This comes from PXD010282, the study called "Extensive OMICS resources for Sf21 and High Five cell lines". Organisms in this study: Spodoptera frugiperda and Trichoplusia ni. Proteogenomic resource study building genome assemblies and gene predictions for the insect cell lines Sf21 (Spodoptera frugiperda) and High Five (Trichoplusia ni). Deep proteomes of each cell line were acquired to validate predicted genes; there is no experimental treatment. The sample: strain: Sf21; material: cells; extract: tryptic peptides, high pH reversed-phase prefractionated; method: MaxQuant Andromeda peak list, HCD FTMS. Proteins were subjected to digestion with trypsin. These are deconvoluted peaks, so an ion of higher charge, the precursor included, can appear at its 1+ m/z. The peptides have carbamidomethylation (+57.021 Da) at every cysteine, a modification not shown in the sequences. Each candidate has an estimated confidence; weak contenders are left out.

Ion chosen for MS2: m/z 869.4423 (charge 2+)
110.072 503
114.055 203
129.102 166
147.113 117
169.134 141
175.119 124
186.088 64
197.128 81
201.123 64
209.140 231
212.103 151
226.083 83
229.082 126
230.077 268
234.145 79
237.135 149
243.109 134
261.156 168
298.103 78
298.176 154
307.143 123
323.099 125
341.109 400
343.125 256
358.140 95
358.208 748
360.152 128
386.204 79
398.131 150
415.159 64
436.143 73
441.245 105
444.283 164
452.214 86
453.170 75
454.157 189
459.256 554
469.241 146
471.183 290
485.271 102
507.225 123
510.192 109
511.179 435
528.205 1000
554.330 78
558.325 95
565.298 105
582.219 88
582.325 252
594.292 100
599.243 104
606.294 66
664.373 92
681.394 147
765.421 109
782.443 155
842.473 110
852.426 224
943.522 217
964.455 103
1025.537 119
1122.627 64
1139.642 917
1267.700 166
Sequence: [+42.0106]-ADNQGAPVTGNLVTPNK
How sure: 0.99
Mods: acetylation on the N-terminus
Chemical formula: C73H120N22O27
Error: +0.4 ppm
Share of listed intensity explained: 65%
Taxon: Spodoptera frugiperda
Measured neutral mass: 1736.870 Da
Order taken from the database: P7-V8, G10-L12
Fragment matches: 147.11 (y1 +K), 261.16 (y2 +N), 358.21 (y3 +P), 459.26 (y4 +T), 558.33 (y5 +V), 842.47 (y8 +GNL), 943.52 (y9 +T), 1139.64 (y11 +PV), 1267.70 (y13 +GA), 114.06 (b1 +[+42.0106]-A), 229.08 (b2 +D), 343.13 (b3 +N), 471.18 (b4 +Q), 528.21 (b5 +G), 599.24 (b6 +A), 129.10 (y1-H2O), 441.25 (y4-H2O), 453.17 (b4-H2O), 454.16 (b4-NH3), 510.19 (b5-H2O), 511.18 (b5-NH3), 582.22 (b6-NH3), 169.13 (internal-PV-CO), 186.09 (internal-QG), 197.13 (internal-PV), 201.12 (internal-VT), 212.10 (internal-PN), 230.08 (internal-DN), 243.11 (internal-NQ), 298.18 (internal-PVT), 386.20 (internal-TGNL), 415.16 (internal-DNQG), 469.24 (internal-PVTGN), 582.33 (internal-PVTGNL)